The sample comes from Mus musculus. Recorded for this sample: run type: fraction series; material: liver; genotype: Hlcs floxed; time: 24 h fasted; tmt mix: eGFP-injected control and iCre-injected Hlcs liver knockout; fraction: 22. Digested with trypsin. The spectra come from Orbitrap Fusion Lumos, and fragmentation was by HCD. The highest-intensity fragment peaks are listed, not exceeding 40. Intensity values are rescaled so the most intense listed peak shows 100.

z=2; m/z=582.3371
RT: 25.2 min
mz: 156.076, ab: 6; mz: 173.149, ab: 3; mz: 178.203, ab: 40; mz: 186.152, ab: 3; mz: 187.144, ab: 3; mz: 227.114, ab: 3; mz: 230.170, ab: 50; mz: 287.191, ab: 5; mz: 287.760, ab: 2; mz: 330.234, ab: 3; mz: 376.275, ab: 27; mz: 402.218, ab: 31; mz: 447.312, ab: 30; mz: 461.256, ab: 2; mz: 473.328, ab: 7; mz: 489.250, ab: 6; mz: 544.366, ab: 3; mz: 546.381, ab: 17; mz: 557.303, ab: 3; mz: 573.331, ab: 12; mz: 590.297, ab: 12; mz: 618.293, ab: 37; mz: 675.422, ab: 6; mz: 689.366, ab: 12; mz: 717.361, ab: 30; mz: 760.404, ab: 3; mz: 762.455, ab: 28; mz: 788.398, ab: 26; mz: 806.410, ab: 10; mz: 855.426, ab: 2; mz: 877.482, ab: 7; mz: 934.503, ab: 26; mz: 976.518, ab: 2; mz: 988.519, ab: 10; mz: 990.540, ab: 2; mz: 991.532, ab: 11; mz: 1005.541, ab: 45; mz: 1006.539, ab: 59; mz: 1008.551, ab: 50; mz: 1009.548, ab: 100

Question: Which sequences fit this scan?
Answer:
* [TMT6plex]-GDSEVAK[TMT6plex] (prob. 99%)

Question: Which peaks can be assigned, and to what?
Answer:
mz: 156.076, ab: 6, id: none; mz: 173.149, ab: 3, id: none; mz: 178.203, ab: 40, id: none; mz: 186.152, ab: 3, id: none; mz: 187.144, ab: 3, id: none; mz: 227.114, ab: 3, id: none; mz: 230.170, ab: 50, id: tag ion; mz: 287.191, ab: 5, id: b1; mz: 287.760, ab: 2, id: none; mz: 330.234, ab: 3, id: none; mz: 376.275, ab: 27, id: y1; mz: 402.218, ab: 31, id: b2; mz: 447.312, ab: 30, id: y2; mz: 461.256, ab: 2, id: a3; mz: 473.328, ab: 7, id: none; mz: 489.250, ab: 6, id: b3; mz: 544.366, ab: 3, id: none; mz: 546.381, ab: 17, id: y3; mz: 557.303, ab: 3, id: none; mz: 573.331, ab: 12, id: precursor-H2O^2; mz: 590.297, ab: 12, id: a4; mz: 618.293, ab: 37, id: b4; mz: 675.422, ab: 6, id: y4; mz: 689.366, ab: 12, id: a5; mz: 717.361, ab: 30, id: b5; mz: 760.404, ab: 3, id: a6; mz: 762.455, ab: 28, id: y5; mz: 788.398, ab: 26, id: b6; mz: 806.410, ab: 10, id: none; mz: 855.426, ab: 2, id: none; mz: 877.482, ab: 7, id: y6; mz: 934.503, ab: 26, id: none; mz: 976.518, ab: 2, id: none; mz: 988.519, ab: 10, id: none; mz: 990.540, ab: 2, id: none; mz: 991.532, ab: 11, id: none; mz: 1005.541, ab: 45, id: none; mz: 1006.539, ab: 59, id: none; mz: 1008.551, ab: 50, id: none; mz: 1009.548, ab: 100, id: none

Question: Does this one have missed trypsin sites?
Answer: No.

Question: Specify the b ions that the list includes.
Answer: b1, b2, b3, b4, b5 and b6.

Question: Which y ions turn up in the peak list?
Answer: y1, y2, y3, y4, y5 and y6.

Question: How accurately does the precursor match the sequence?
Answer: Referenced to the computed m/z of 582.3373, the error is -0.3 ppm.